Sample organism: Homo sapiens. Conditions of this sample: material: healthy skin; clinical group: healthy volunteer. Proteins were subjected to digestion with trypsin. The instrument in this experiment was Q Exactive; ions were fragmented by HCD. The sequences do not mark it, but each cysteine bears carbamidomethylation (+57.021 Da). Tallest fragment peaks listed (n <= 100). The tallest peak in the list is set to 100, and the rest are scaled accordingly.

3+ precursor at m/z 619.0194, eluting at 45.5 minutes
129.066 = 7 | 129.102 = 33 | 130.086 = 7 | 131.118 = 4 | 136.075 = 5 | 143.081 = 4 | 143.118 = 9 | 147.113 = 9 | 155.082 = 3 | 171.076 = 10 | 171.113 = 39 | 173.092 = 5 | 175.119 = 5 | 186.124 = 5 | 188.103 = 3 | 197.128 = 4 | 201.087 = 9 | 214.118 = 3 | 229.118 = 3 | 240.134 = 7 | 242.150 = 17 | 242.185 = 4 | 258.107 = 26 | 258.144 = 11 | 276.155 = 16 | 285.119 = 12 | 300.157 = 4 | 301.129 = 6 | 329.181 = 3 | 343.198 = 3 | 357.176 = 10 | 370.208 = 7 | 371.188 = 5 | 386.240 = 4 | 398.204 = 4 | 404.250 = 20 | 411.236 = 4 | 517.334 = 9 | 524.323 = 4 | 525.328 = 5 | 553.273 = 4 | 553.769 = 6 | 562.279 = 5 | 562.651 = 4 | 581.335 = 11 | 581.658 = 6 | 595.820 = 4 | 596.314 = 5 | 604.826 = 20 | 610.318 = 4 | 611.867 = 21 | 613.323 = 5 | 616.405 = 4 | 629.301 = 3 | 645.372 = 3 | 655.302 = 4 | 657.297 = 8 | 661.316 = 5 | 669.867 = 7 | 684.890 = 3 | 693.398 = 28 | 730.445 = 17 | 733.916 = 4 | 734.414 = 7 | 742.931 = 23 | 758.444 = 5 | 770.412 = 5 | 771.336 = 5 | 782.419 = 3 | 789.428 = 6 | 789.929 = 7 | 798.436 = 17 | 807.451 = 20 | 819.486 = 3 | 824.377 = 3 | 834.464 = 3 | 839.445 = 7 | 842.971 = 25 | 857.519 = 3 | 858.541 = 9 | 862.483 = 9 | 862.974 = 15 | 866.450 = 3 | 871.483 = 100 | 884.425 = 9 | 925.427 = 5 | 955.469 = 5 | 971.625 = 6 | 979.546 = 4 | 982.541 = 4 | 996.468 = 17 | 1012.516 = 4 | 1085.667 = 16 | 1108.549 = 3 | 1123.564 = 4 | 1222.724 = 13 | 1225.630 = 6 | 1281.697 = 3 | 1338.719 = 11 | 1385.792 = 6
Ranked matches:
- IGAEVYHNLKNVIKEK - 0.99
Modifications: none | Chemical formula: C84H139N23O24 | Calculated monoisotopic mass: 1854.0363 Da | Precursor error: +0.0 ppm | Explained intensity: 66% | Bond coverage: 15 of 15 | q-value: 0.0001 | Protein's organism: Homo sapiens | Order not fixed by the main ion series: none
Fragment matches: y1 at 147.11; y2 at 276.16; y3 at 404.25; y4 at 517.33; y5 at 616.41; y6 at 730.45; y7 at 858.54; y8 at 971.63; y9 at 1085.67; y10 at 1222.72; y10++ at 611.87; y11 at 1385.79; y11++ at 693.40; y12++ at 742.93; y13++ at 807.45; y14++ at 842.97; y15++ at 871.48; b2 at 171.11; b3 at 242.15; b8 at 884.43; b12 at 1338.72; b12++ at 669.87; y1-H2O at 129.10; y1-NH3 at 130.09; y2-H2O at 258.14; y3-H2O at 386.24; y11-NH3++ at 684.89; y12-NH3++ at 734.41; y14-NH3++ at 834.46; y15-H2O++ at 862.48; y15-NH3++ at 862.97; a2 at 143.12; GA internal at 129.07; AE-CO internal at 173.09; NV-CO internal at 186.12; AE internal at 201.09; NV internal at 214.12; EV internal at 229.12; LK internal at 242.19; GAE internal at 258.11; AEV internal at 300.16; YH internal at 301.13; GAEV internal at 357.18; imm. Y at 136.08